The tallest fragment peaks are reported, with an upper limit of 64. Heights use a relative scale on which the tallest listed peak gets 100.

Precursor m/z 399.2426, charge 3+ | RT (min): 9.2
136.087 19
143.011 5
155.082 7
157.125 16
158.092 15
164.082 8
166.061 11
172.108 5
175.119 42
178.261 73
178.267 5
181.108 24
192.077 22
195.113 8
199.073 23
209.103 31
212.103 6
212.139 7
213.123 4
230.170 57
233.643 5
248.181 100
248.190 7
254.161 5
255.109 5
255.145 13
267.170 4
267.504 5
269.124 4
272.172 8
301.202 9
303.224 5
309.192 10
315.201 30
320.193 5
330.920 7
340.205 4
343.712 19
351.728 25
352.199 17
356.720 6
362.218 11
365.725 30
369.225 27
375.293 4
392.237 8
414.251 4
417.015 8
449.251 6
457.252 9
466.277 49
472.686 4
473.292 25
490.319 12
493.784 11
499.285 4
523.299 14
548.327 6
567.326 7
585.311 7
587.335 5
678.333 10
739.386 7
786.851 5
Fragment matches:
mz,ion
175.119,y1 +R
272.172,y2 +P
369.225,y3 +P
466.277,y4 +P
233.643,y4++
567.326,y5 +T
362.218,y6++ +R
473.292,b2 +(tmt)-KD
315.201,b3++ +R
365.725,b4++ +T
414.251,b5++ +P
158.092,y1-NH3
254.161,y2-H2O
255.145,y2-NH3
352.199,y3-NH3
449.251,y4-NH3
356.720,b4-H2O++
230.170,intact tag
Sequence: (tmt)-KDRTPPPR (confidence 90%)
Modifications: a TMT 6/10/11-plex tag on the N-terminus | Monoisotopic mass: 1194.7036 Da | Mass error: +2.0 ppm | Explained intensity: 37% | Bond coverage: 6 of 7

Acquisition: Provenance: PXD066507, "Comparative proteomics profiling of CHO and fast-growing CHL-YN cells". The sample originates from Cricetulus griseus. Experimental condition: tmt channels: CHO-K1-IgG cells, CHL-YN-IgG cells, lung tissue (triplicates); fraction: 12. Peptides were generated by digestion with trypsin. Fragmentation by HCD; spectra measured on Orbitrap Fusion Lumos.